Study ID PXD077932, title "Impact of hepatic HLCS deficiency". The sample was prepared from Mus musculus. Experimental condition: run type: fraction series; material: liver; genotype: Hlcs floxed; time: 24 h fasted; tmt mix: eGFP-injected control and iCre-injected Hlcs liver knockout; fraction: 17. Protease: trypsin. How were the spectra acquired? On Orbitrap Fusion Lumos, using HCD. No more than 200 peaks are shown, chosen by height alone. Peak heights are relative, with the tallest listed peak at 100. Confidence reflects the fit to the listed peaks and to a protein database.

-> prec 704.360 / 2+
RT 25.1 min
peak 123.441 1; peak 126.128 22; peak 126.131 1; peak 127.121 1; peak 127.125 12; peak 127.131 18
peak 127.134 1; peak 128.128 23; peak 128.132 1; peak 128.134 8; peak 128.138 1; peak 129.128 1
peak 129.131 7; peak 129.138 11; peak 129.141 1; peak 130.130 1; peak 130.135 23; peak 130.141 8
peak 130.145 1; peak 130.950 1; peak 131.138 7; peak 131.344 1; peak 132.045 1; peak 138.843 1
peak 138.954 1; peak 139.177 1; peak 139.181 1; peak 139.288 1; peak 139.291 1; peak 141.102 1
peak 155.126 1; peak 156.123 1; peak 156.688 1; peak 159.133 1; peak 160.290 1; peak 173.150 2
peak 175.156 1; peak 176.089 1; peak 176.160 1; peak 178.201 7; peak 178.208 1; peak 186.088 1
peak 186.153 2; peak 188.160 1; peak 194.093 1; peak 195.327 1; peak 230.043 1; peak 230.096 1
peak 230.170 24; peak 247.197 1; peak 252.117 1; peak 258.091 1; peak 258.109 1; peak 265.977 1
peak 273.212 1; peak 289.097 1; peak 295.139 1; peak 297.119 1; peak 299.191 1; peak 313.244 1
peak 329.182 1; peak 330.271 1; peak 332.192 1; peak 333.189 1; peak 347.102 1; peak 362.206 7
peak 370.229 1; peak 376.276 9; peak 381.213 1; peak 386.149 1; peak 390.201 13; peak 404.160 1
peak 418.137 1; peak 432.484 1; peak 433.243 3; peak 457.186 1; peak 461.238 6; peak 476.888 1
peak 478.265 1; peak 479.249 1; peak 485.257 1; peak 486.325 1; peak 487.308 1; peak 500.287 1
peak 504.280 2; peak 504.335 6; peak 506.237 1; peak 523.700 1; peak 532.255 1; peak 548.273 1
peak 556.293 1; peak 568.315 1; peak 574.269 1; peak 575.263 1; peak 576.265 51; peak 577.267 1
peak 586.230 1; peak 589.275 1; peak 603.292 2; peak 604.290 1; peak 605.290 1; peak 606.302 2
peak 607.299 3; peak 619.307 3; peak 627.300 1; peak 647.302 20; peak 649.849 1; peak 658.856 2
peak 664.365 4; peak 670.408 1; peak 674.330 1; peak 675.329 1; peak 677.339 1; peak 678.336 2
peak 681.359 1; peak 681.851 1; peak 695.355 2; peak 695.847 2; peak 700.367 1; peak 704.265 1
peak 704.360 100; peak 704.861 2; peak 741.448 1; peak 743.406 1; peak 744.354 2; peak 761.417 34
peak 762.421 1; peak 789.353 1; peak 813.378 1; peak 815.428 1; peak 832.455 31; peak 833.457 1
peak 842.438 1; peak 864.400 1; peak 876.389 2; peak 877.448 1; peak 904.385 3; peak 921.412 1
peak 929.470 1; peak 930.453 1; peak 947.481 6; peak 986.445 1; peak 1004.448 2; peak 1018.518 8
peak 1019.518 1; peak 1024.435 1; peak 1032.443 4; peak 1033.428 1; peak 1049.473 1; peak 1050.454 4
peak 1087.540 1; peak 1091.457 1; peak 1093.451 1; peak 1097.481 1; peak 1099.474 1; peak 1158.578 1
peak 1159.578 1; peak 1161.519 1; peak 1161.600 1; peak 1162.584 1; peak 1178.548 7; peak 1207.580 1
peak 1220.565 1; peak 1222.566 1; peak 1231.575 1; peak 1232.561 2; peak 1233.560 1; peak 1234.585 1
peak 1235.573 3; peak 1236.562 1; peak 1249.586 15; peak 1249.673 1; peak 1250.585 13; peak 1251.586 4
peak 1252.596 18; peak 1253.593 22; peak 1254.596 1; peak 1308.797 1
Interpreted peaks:
| m/z | ion |
|---|---|
| 376.276 | y1 +K(+229.16) |
| 504.335 | y2 +Q |
| 664.365 | y3 +C(+57.02) |
| 761.417 | y4 +P |
| 381.213 | y4(2+) |
| 832.455 | y5 +A |
| 947.481 | y6 +D |
| 1018.518 | y7 +A |
| 390.201 | b1 +(+229.16)-C(+57.02) |
| 461.238 | b2 +A |
| 576.265 | b3 +D |
| 647.302 | b4 +A |
| 744.354 | b5 +P |
| 904.385 | b6 +C(+57.02) |
| 1032.443 | b7 +Q |
| 486.325 | y2-H2O |
| 487.308 | y2-NH3 |
| 743.406 | y4-H2O |
| 815.428 | y5-NH3 |
| 929.470 | y6-H2O |
| 930.453 | y6-NH3 |
| 362.206 | a1 |
| 433.243 | a2 |
| 548.273 | a3 |
| 619.307 | a4 |
| 876.389 | a6 |
| 1004.448 | a7 |
| 695.355 | precursor-H2O(2+) |
| 695.847 | precursor-NH3(2+) |
| 704.360 | precursor(2+) |
| 230.096 | internal-PC(+57.02)-CO |
| 258.091 | internal-PC(+57.02) |
| 258.109 | internal-ADA |
| 289.097 | internal-C(+57.02)Q |
| 386.149 | internal-PC(+57.02)Q |
| 457.186 | internal-APC(+57.02)Q |
| 230.170 | cleaved tag |
| 126.128 | reporter |
| 126.131 | reporter |
| 127.121 | reporter |
| 127.125 | reporter |
| 127.131 | reporter |
| 127.134 | reporter |
| 128.128 | reporter |
| 128.132 | reporter |
| 128.134 | reporter |
| 128.138 | reporter |
| 129.128 | reporter |
| 129.131 | reporter |
| 129.138 | reporter |
| 129.141 | reporter |
| 130.130 | reporter |
| 130.135 | reporter |
| 130.141 | reporter |
| 130.145 | reporter |
| 131.138 | reporter |
| 577.267 | b3 13C |
| 704.861 | precursor(2+) 13C |
| 762.421 | y4 13C |
| 833.457 | y5 13C |
| 1019.518 | y7 13C |
Interpretation: (+229.16)-C(+57.02)ADAPC(+57.02)QK(+229.16) - 0.99
Mods: a TMT 6/10/11-plex tag on the N-terminus, carbamidomethylation on C1, carbamidomethylation on C6 and a TMT 6/10/11-plex tag on K8; Elemental formula: C52[13C]8H100N14[15N]2O18S2; Intensity explained: 75%; Bonds covered: 7 of 7; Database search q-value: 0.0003; From protein: Dihydropyrimidine dehydrogenase [NADP(+)] (Dpyd, Q8CHR6); Species: Mus musculus; Neutral mass: 1406.705 Da; Order not shown by the fragments: none